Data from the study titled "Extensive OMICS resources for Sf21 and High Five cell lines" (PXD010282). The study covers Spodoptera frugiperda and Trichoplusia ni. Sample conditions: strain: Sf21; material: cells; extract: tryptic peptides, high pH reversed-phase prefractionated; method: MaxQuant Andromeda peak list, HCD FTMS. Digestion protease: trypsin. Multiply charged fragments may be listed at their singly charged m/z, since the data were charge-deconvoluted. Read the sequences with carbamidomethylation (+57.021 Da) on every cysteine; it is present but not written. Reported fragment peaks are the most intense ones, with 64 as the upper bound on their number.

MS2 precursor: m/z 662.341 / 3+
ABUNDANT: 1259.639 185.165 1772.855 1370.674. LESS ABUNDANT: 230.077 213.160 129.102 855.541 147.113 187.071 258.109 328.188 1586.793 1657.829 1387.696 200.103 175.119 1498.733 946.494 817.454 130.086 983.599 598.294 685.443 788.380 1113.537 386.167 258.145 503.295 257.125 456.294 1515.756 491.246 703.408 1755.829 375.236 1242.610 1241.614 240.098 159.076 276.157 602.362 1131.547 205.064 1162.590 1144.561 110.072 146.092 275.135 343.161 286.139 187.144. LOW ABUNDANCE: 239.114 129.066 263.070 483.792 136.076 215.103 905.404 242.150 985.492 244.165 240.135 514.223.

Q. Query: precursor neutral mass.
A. That works out to 1984.001 Da: (m/z − 1.00728) × 3.

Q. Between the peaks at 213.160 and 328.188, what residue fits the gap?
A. The observed gap, 115.028, agrees with the residue mass of aspartate (D), 115.027.

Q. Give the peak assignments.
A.
147.11	y1 +K
276.16	y2 +E
491.25	y5 +SGA
788.38	y8 +PAE
1162.59	y11 +AFR
1259.64	y12 +P
1387.70	y13 +Q
1515.76	y14 +Q
1586.79	y15 +A
1657.83	y16 +A
1772.86	y17 +D
213.16	b2 +LV
328.19	b3 +D
129.10	y1-H2O
130.09	y1-NH3
258.15	y2-H2O
1242.61	y12-NH3
1370.67	y13-NH3
1498.73	y14-NH3
1755.83	y17-NH3
185.17	a2
129.07	internal-GA
159.08	internal-DA-CO
187.07	internal-DA
200.10	internal-AQ
215.10	internal-VD
257.13	internal-QQ
258.11	internal-DAA
286.14	internal-VDA
386.17	internal-DAAQ

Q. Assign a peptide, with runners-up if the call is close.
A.
1) LVDAAQQPAFRPAESGAEK (99%)

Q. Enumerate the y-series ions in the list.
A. y1, y2, y5, y8, y11, y12, y13, y14, y15, y16 and y17.

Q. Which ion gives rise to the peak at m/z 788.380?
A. For m/z 788.380, the assignment is y8: the last 8 residues (PAESGAEK), charge 1+.